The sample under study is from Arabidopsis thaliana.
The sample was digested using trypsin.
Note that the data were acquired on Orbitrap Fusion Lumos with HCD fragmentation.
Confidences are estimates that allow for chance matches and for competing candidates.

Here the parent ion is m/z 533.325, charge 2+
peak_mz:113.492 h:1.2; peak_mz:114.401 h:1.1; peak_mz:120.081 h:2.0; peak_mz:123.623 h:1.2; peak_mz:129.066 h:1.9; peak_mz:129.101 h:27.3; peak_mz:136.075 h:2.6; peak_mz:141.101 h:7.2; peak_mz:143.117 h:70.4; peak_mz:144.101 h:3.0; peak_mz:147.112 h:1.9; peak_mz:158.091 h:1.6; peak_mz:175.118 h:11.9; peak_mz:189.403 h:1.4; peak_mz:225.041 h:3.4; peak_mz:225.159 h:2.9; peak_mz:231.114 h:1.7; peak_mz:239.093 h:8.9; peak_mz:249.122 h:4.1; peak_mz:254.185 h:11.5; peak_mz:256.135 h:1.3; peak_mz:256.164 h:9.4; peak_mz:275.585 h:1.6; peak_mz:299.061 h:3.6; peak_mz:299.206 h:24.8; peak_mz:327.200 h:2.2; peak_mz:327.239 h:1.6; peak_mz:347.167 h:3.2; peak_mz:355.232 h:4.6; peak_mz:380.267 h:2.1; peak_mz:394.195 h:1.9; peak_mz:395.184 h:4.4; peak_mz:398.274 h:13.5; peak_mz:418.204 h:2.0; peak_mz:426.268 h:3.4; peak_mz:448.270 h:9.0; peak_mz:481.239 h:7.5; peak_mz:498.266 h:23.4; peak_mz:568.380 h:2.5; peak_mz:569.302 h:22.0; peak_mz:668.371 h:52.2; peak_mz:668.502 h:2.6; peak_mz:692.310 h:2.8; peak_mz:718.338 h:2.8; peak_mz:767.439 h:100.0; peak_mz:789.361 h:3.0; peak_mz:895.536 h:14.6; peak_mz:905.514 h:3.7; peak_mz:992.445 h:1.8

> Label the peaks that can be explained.
a1 143.117, y1-NH3 158.091, y1 175.118, b2 299.206, KVV internal 327.239, b3-H2O 380.267, b3 398.274, y8++ 448.270, y4-NH3 481.239, y4 498.266, b5 568.380, y5 569.302, y6 668.371, y7 767.439, y8 895.536

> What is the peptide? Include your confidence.
1. [+57.0215]-IKVVAPPER	85%